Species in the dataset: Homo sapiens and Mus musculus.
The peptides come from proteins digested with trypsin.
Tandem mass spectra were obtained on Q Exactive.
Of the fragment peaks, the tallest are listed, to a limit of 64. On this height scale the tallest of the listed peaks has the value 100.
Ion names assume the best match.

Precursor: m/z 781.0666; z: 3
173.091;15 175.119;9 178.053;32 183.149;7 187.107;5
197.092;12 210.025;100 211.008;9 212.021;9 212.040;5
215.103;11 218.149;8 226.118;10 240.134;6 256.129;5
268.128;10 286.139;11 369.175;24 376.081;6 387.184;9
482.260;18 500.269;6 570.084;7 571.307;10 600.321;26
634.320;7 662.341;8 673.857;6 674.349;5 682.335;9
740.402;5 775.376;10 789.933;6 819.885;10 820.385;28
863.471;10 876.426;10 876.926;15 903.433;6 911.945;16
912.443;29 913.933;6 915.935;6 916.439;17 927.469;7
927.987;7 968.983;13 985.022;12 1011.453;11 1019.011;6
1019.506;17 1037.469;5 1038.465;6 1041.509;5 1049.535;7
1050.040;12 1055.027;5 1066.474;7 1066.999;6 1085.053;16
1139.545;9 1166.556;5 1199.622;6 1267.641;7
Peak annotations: 175.12 [y1] | 682.34 [y5] | 1011.45 [y8] | 1139.55 [y9] | 1267.64 [y10] | 634.32 [y10²⁺] | 740.40 [y12²⁺] | 789.93 [y13²⁺] | 863.47 [y14²⁺] | 927.99 [y15²⁺] | 985.02 [y16²⁺] | 1049.54 [y17²⁺] | 1085.05 [y18²⁺] | 173.09 [b2] | 226.12 [b3-H2O] | 1050.04 [y17²⁺ isotope]
Possible sequences:
* ATAENEFVVLKKDVDC[Carbamidomethyl]AYLR | high
PTMs: carbamidomethylation on C16
Formula: C103H165N27O33S
Calculated monoisotopic mass: 2340.1784 Da
Precursor mass error: -0.2 ppm
Bond coverage: 12 of 19
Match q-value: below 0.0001
Observed mass: 2340.178 Da
Order not shown by the fragments: A1-T2, V9-L10, D13-D15, C16-L19